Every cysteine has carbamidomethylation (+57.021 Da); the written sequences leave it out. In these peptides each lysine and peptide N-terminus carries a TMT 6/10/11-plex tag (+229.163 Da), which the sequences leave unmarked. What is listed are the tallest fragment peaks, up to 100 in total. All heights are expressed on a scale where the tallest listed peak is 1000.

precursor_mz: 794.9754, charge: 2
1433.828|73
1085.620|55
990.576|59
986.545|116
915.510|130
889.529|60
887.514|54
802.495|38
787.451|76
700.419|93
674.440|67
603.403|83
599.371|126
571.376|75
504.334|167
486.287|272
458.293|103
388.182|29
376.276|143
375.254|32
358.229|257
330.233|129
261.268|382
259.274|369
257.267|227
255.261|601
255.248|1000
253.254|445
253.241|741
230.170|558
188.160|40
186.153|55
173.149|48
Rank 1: QQLTSQAVQK
Probability: 0.99
Other candidates: nothing close
Mods: only the fixed ones; Intensity explained: 40%; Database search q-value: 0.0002; Protein: Terpene utilization protein AtuA (MGAL_10B037322, A0A8B6C4B4); Residues: 327-336; Species: Mytilus galloprovincialis; Residues whose order the peaks leave open: none
Ion assignments: 230.17 = whole tag, 486.29 = b2, 358.23 = b1, 504.33 = y2, 376.28 = y1, 915.51 = b6, 330.23 = a1, 599.37 = b3, 986.55 = b7, 458.29 = a2, 700.42 = b4, 603.40 = y3, 787.45 = b5, 571.38 = a3, 674.44 = y4, 889.53 = y6, 990.58 = y7, 1085.62 = b8, 887.51 = a6, 802.50 = y5, 388.18 = int. TSQA

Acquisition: This one is from Mytilus galloprovincialis. Conditions of this sample: material: oocytes; multiplexed conditions: seawater control, DMSO 1.5 M, ethylene glycol 1.5 M, each cryoprotectant with flash freezing or monitored slow freezing; fraction: 5. Peptides were produced with trypsin as the protease. Mass spectrometer used: LTQ Orbitrap Elite.